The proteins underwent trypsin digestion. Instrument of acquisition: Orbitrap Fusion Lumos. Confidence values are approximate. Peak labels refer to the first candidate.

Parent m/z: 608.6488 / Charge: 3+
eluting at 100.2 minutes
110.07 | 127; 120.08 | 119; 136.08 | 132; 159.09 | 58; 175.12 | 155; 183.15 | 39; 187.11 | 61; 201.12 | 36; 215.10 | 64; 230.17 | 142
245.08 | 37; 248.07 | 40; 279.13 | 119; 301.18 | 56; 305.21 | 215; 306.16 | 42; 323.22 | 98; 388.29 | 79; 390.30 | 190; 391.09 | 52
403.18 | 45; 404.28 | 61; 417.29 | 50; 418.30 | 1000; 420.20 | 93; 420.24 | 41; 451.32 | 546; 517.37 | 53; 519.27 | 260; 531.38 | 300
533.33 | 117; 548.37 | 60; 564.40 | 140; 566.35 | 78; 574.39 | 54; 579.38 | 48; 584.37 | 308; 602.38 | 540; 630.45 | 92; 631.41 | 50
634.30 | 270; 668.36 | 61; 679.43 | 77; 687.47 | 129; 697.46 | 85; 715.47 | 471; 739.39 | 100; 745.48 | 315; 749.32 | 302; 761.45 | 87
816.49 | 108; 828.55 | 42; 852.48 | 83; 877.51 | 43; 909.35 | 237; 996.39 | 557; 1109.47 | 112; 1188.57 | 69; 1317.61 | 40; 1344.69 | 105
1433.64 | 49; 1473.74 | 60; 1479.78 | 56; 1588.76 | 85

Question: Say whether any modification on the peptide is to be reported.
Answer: Yes, the peptide has a TMTpro tag on the N-terminus and carbamidomethylation on C7.

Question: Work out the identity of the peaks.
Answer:
| m/z | ion |
|---|---|
| 175.12 | y1 +R |
| 306.16 | y2 +M |
| 420.20 | y3 +N |
| 519.27 | y4 +V |
| 634.30 | y5 +D |
| 749.32 | y6 +D |
| 909.35 | y7 +C(+57.02) |
| 996.39 | y8 +S |
| 1109.47 | y9 +L |
| 418.30 | b1 +(+304.21)-L |
| 602.38 | b3 +PS |
| 715.47 | b4 +L |
| 828.55 | b5 +L |
| 403.18 | y3-NH3 |
| 584.37 | b3-H2O |
| 697.46 | b4-H2O |
| 390.30 | a1 |
| 574.39 | a3 |
| 687.47 | a4 |
| 187.11 | internal DV-CO |
| 201.12 | internal SL |
| 215.10 | internal DV |
| 248.07 | internal SC(+57.02) |
| 391.09 | internal C(+57.02)DD |
| 305.21 | whole tag |

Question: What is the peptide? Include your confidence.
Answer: (+304.21)-LPSLLSC(+57.02)DDVNMR
Confidence: 0.99